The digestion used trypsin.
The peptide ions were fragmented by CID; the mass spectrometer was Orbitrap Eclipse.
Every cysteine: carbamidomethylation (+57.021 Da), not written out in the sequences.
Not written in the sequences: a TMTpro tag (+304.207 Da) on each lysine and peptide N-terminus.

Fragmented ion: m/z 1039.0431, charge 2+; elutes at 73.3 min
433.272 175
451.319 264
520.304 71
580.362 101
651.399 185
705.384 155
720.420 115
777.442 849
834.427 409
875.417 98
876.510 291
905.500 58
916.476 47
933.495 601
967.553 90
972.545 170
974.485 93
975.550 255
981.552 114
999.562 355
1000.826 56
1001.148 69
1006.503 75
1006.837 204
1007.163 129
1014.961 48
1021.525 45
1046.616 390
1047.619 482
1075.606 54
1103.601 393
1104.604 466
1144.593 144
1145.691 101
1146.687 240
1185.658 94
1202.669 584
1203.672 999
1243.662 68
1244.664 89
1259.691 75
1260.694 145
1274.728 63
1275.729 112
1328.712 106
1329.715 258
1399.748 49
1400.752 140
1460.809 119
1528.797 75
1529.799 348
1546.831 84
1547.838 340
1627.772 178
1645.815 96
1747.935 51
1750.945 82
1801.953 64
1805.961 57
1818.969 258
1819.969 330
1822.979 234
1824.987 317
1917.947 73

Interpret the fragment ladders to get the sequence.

The 2+ precursor at m/z 1039.0431 corresponds to a neutral mass of 2076.072 Da.

y ladder as read from the C-terminus, with water plus a proton (19.018) as the base:
y1 451.319: +432.301 = K(+304.21)
y2 580.362: +129.043 = E
y3 651.399: +71.037 = A
y? 875.417: +224.018 = a gap, left open
y? 974.485: +99.068 = V
y? 1144.593: +170.108 = a gap consistent with A + V, or G + L/I
y? 1243.662: +99.069 = V
Remaining mass between the last y ion and MH+: 833.42 = a gap, left open

b ladder, starting at 1.007 for a proton, read from the N-terminus:
b1 433.272: +432.265 = Q with the terminal +304.21
b2 520.304: +87.032 = S
b4 705.384: +185.080 = a gap consistent with A + N, or G + Q
b5 834.427: +129.043 = E
b6 933.495: +99.068 = V
b8 1103.601: +170.106 = a gap consistent with A + V, or G + L/I
b9 1202.669: +99.068 = V
b10 1259.691: +57.022 = G

The complement of y 651.399 lies 167.00 from b 1259.691: S(+79.97)

Partial sequence: QS(185.080 Da)EV(170.106 Da)VGS[Phospho]AEK.

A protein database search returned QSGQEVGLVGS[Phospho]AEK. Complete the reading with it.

GQ weighs 185.080, for the gap of 185.080.
GL weighs 170.106, for the gap of 170.106.
Peptide mass: 2076.075 Da (calculated).

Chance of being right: 0.99
Peak identities:
y1 +K 451.319
y2 +E 580.362
y3 +A 651.399
y5 +GS[Phospho] 875.417
y6 +V 974.485
y8 +GL 1144.593
y9 +V 1243.662
b1 +Q 433.272
b2 +S 520.304
b4 +GQ 705.384
b5 +E 834.427
b6 +V 933.495
b8 +GL 1103.601
b9 +V 1202.669
b10 +G 1259.691
y4-H3PO4 720.420
y5-H3PO4 777.442
y6-H3PO4 876.510
y8-H3PO4 1046.616
y9-H3PO4 1145.691
y10-H3PO4 1274.728
y13-H3PO4 1546.831
b6-NH3 916.476
b11-H3PO4 1328.712
b12-H3PO4 1399.748
b13-H3PO4 1528.797
a6 905.500
a8 1075.606
y8-H3PO4 isotope 1047.619
b8 isotope 1104.604
y9 isotope 1244.664